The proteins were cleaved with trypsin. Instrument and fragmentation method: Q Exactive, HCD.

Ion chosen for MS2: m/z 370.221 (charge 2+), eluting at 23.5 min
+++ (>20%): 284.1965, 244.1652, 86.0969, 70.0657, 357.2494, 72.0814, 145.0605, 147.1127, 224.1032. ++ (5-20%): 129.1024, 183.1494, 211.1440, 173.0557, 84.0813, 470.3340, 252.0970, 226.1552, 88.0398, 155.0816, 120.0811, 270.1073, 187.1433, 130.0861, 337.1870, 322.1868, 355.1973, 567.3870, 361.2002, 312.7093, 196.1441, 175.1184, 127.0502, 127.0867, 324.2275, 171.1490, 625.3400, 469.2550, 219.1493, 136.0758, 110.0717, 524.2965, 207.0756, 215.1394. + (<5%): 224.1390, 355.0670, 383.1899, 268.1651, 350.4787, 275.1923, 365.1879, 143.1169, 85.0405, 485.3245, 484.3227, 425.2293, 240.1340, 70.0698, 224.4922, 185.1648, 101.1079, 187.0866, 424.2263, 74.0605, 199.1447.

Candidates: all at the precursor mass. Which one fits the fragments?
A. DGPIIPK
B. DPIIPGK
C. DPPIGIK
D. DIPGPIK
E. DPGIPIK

It's A: DGPIIPK.

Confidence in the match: high
Ions assigned: P immonium = 70.0657, K-NH3 immonium = 84.0813, L/I immonium = 86.0969, a1 = 88.0398, K immonium = 101.1079, GP-CO internal = 127.0867, y1-H2O = 129.1024, y1-NH3 = 130.0861, a2 = 145.0605, y1 = 147.1127, GP internal = 155.0816, b2 = 173.0557, PI-CO internal = 183.1494, PI internal = 211.1440, y2-H2O = 226.1552, y2 = 244.1652, b3-H2O = 252.0970, GPI internal = 268.1651, b3 = 270.1073, y5²⁺ = 284.1965, y6²⁺ = 312.7093, PII internal = 324.2275, a4 = 355.1973, y3 = 357.2494, b4 = 383.1899, y4 = 470.3340, y5 = 567.3870